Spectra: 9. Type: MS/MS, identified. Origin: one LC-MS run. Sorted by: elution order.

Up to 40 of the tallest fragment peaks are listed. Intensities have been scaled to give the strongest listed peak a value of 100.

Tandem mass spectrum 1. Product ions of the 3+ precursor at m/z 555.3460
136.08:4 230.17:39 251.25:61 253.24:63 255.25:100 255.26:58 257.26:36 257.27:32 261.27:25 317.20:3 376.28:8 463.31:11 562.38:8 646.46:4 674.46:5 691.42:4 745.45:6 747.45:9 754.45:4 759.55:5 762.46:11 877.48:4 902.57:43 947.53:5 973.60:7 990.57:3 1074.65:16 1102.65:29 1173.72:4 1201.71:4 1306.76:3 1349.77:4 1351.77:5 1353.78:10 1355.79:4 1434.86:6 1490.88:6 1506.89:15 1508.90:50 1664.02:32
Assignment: [TMT6plex]-SK[TMT6plex]LDAEVSK[TMT6plex]
Posterior probability: 99%
Not ruled out: none close
Molecular formula: C65[13C]12H133N14[15N]3O22
Calculated mass: 1663.0125 Da
Precursor mass error: +2.2 ppm
Peaks accounted for:
m/z 376.28: y1+
m/z 463.31: y2+
m/z 562.38: y3+
m/z 691.42: y4+
m/z 762.46: y5+
m/z 877.48: y6+
m/z 990.57: y7+
m/z 317.20: b1+
m/z 674.46: b2+
m/z 902.57: b4+
m/z 973.60: b5+
m/z 1102.65: b6+
m/z 1201.71: b7+
m/z 646.46: a2+
m/z 759.55: a3+
m/z 1173.72: a7+
m/z 1664.02: precursor+
m/z 230.17: whole tag

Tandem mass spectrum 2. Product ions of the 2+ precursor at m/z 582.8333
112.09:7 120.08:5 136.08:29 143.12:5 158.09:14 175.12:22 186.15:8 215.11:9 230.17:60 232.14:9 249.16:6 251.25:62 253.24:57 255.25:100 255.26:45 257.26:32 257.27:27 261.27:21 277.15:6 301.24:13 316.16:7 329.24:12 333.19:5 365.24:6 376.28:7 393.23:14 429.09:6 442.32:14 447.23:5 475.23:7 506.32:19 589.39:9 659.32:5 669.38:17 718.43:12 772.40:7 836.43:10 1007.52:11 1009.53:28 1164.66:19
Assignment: [TMT6plex]-VLFENTGR
Posterior probability: 99%
Not ruled out: none close
Molecular formula: C49[13C]4H86N13[15N]O15
Calculated mass: 1163.6502 Da
Precursor mass error: +1.6 ppm
Peaks accounted for:
m/z 175.12: y1+
m/z 232.14: y2+
m/z 333.19: y3+
m/z 447.23: y4+
m/z 836.43: y7+
m/z 329.24: b1+
m/z 442.32: b2+
m/z 589.39: b3+
m/z 718.43: b4+
m/z 158.09: y1-NH3+
m/z 215.11: y2-NH3+
m/z 316.16: y3-NH3+
m/z 301.24: a1+
m/z 1164.66: precursor+
m/z 112.09: imm(R-NH3)
m/z 120.08: imm(F)
m/z 230.17: whole tag

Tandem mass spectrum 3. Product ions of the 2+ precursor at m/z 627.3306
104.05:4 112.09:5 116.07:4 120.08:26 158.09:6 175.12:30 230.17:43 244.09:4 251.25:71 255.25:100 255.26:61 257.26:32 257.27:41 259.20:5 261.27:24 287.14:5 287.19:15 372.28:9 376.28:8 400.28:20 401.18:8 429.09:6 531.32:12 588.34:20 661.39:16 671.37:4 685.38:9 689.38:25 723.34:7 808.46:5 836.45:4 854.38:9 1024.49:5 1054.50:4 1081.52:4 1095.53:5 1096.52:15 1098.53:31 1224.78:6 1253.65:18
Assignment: [TMT6plex]-GLMGTFNER
Posterior probability: 99%
Not ruled out: none close
Molecular formula: C51[13C]4H89N14[15N]O16S
Calculated mass: 1252.6437 Da
Precursor mass error: +2.4 ppm
Peaks accounted for:
m/z 175.12: y1+
m/z 723.34: y6+
m/z 854.38: y7+
m/z 287.19: b1+
m/z 400.28: b2+
m/z 531.32: b3+
m/z 588.34: b4+
m/z 689.38: b5+
m/z 836.45: b6+
m/z 158.09: y1-NH3+
m/z 287.14: y2-NH3+
m/z 401.18: y3-NH3+
m/z 671.37: b5-H2O+
m/z 259.20: a1+
m/z 372.28: a2+
m/z 661.39: a5+
m/z 808.46: a6+
m/z 1253.65: precursor+
m/z 104.05: imm(M)
m/z 112.09: imm(R-NH3)
m/z 120.08: imm(F)
m/z 230.17: whole tag

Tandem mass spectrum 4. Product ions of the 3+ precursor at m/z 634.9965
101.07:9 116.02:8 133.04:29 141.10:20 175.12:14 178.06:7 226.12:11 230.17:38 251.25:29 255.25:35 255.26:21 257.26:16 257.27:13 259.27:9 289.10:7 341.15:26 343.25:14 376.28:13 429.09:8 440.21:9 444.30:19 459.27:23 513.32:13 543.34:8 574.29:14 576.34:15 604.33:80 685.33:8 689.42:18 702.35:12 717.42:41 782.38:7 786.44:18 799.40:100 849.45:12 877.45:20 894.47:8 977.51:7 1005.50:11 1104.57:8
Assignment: [TMT6plex]-ITC[Carbamidomethyl]LC[Carbamidomethyl]QVPQDVANR
Posterior probability: 99%
Not ruled out: none close
Molecular formula: C76[13C]4H136N23[15N]O25S2
Calculated mass: 1901.9654 Da
Precursor mass error: +1.2 ppm
From protein: Alanine--tRNA ligase (AARS, A0A3Q2FR60)
Peaks accounted for:
m/z 175.12: y1+
m/z 459.27: y4+
m/z 574.29: y5+
m/z 702.35: y6+
m/z 799.40: y7+
m/z 343.25: b1+
m/z 444.30: b2+
m/z 604.33: b3+
m/z 717.42: b4+
m/z 877.45: b5+
m/z 1005.50: b6+
m/z 1104.57: b7+
m/z 685.33: y6-NH3+
m/z 782.38: y7-NH3+
m/z 576.34: a3+
m/z 689.42: a4+
m/z 849.45: a5+
m/z 977.51: a6+
m/z 226.12: int(PQ)
m/z 289.10: int(C[Carbamidomethyl]Q)
m/z 341.15: int(PQD)
m/z 440.21: int(VPQD)
m/z 101.07: imm(Q)
m/z 133.04: imm(C(cam))
m/z 230.17: whole tag

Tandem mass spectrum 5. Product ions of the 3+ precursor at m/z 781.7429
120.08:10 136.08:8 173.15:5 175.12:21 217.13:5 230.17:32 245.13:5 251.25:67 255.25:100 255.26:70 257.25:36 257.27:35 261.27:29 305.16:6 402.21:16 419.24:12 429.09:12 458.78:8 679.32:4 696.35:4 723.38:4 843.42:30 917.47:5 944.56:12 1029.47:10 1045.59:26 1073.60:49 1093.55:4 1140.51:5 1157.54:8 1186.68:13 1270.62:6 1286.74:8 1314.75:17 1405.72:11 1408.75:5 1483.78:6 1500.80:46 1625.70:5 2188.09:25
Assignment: [TMT6plex]-GGK[TMT6plex]NEEIQADFNYPFR
Posterior probability: 99%
Not ruled out: none close
Molecular formula: C100[13C]8H161N25[15N]2O31
Calculated mass: 2342.2061 Da
Precursor mass error: +0.3 ppm
From protein: Synaptophysin-like protein 1 (A0A3Q2E4W1)
Peaks accounted for:
m/z 175.12: y1+
m/z 419.24: y3+
m/z 696.35: y5+
m/z 843.42: y6+
m/z 1029.47: y8+
m/z 1157.54: y9+
m/z 1270.62: y10+
m/z 944.56: b5+
m/z 1073.60: b6+
m/z 1186.68: b7+
m/z 1314.75: b8+
m/z 1500.80: b10+
m/z 305.16: y2-NH3+
m/z 402.21: y3-NH3+
m/z 679.32: y5-NH3+
m/z 1140.51: y9-NH3+
m/z 1483.78: b10-NH3+
m/z 1286.74: a8+
m/z 120.08: imm(F)
m/z 136.08: imm(Y)
m/z 230.17: whole tag

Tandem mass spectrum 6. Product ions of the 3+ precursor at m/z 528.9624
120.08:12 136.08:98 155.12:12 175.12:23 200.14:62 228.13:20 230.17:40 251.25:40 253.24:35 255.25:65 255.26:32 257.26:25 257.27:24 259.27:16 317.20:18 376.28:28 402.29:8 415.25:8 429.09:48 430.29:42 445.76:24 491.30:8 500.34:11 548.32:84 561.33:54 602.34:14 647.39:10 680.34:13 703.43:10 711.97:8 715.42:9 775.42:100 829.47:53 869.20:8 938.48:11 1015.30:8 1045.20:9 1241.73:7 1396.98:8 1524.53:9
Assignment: [TMT6plex]-SIMVDYVGDK[TMT6plex]
Posterior probability: 99%
Not ruled out: none close
Molecular formula: C65[13C]8H119N13[15N]2O21S
Calculated mass: 1583.8635 Da
Precursor mass error: +1.2 ppm
From protein: Nucleolin (A0A3Q2CX89)
Peaks accounted for:
m/z 376.28: y1+
m/z 491.30: y2+
m/z 548.32: y3+
m/z 647.39: y4+
m/z 317.20: b1+
m/z 430.29: b2+
m/z 561.33: b3+
m/z 775.42: b5+
m/z 938.48: b6+
m/z 402.29: a2+
m/z 136.08: imm(Y)
m/z 230.17: whole tag

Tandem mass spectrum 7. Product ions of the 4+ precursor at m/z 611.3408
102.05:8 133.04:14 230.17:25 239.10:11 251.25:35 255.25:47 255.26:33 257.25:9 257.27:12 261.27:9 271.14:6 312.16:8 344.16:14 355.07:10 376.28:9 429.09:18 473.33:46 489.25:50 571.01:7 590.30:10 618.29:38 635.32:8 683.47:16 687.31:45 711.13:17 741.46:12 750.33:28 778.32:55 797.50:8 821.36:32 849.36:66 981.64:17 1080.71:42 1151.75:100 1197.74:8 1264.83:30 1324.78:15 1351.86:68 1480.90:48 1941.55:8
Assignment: [TMT6plex]-GSDEC[Carbamidomethyl]AIESIAVAARPIPK[TMT6plex]
Posterior probability: 99%
Not ruled out: none close
Molecular formula: C100[13C]8H182N26[15N]2O33S
Calculated mass: 2441.3354 Da
Precursor mass error: -0.5 ppm
From protein: Dipeptidyl peptidase 1 (A0A3Q2G0X3)
Peaks accounted for:
m/z 376.28: y1+
m/z 473.33: y2+
m/z 683.47: y4+
m/z 981.64: y7+
m/z 1080.71: y8+
m/z 1151.75: y9+
m/z 1264.83: y10+
m/z 1351.86: y11+
m/z 1480.90: y12+
m/z 797.50: y13++
m/z 489.25: b3+
m/z 618.29: b4+
m/z 778.32: b5+
m/z 849.36: b6+
m/z 590.30: a4+
m/z 750.33: a5+
m/z 821.36: a6+
m/z 102.05: imm(E)
m/z 133.04: imm(C(cam))
m/z 230.17: whole tag

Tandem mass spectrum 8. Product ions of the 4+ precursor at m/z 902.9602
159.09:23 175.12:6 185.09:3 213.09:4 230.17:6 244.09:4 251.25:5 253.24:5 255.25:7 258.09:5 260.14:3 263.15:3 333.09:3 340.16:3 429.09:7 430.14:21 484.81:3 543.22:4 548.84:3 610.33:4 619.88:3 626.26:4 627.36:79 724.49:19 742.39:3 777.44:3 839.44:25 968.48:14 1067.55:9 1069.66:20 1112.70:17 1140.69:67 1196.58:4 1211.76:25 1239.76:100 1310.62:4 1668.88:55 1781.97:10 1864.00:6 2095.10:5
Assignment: [TMT6plex]-HK[TMT6plex]PFTAVPC[Carbamidomethyl]GDLTETWNEVEPDPNQLR
Posterior probability: 99%
Not ruled out: none close
Molecular formula: C154[13C]8H248N40[15N]2O49S
Calculated mass: 3607.8135 Da
Precursor mass error: -0.5 ppm
From protein: Homogentisate 1,2-dioxygenase (A0A3Q2CKA6)
Peaks accounted for:
m/z 175.12: y1+
m/z 627.36: y5+
m/z 742.39: y6+
m/z 839.44: y7+
m/z 968.48: y8+
m/z 1067.55: y9+
m/z 1196.58: y10+
m/z 724.49: b2+
m/z 484.81: b4++
m/z 1069.66: b5+
m/z 1140.69: b6+
m/z 1239.76: b7+
m/z 777.44: b10++
m/z 1781.97: b12+
m/z 610.33: y5-NH3+
m/z 2095.10: b15-H2O+
m/z 1112.70: a6+
m/z 185.09: int(PD-CO)
m/z 213.09: int(PD)
m/z 244.09: int(NE)
m/z 258.09: int(PC[Carbamidomethyl])
m/z 333.09: int(C[Carbamidomethyl]GD)
m/z 340.16: int(PNQ)
m/z 430.14: int(PC[Carbamidomethyl]GD)
m/z 543.22: int(PC[Carbamidomethyl]GDL)
m/z 159.09: imm(W)
m/z 230.17: whole tag

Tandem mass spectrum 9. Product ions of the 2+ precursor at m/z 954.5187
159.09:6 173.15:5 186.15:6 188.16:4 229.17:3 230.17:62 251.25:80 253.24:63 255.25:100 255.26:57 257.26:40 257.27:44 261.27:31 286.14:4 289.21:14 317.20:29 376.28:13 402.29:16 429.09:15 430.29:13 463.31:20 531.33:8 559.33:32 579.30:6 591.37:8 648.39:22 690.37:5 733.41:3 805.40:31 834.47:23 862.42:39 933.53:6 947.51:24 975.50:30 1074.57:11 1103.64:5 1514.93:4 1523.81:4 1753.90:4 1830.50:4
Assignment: [TMT6plex]-SIEMDGLVWGQSK[TMT6plex]
Posterior probability: 99%
Not ruled out: none close
Molecular formula: C79[13C]8H140N18[15N]2O25S
Calculated mass: 1907.0228 Da
Precursor mass error: +0.0 ppm
From protein: Elongation factor 1-beta (A0A3Q2EGB0)
Peaks accounted for:
m/z 376.28: y1+
m/z 463.31: y2+
m/z 591.37: y3+
m/z 648.39: y4+
m/z 834.47: y5+
m/z 933.53: y6+
m/z 1103.64: y8+
m/z 317.20: b1+
m/z 430.29: b2+
m/z 559.33: b3+
m/z 690.37: b4+
m/z 805.40: b5+
m/z 862.42: b6+
m/z 975.50: b7+
m/z 1074.57: b8+
m/z 289.21: a1+
m/z 402.29: a2+
m/z 531.33: a3+
m/z 947.51: a7+
m/z 286.14: int(DGL)
m/z 159.09: imm(W)
m/z 230.17: whole tag

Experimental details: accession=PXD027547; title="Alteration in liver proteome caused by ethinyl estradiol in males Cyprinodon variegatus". This sample is of Cyprinodon variegatus origin. Sample conditions: run type: fraction series; material: liver; sex: male; TMT mix: 5 ethinyl estradiol 100 ng/L pools and 5 solvent control (DMSO) pools; time: 7 days exposure. Digestion protease: trypsin. Acquired on LTQ Orbitrap Elite.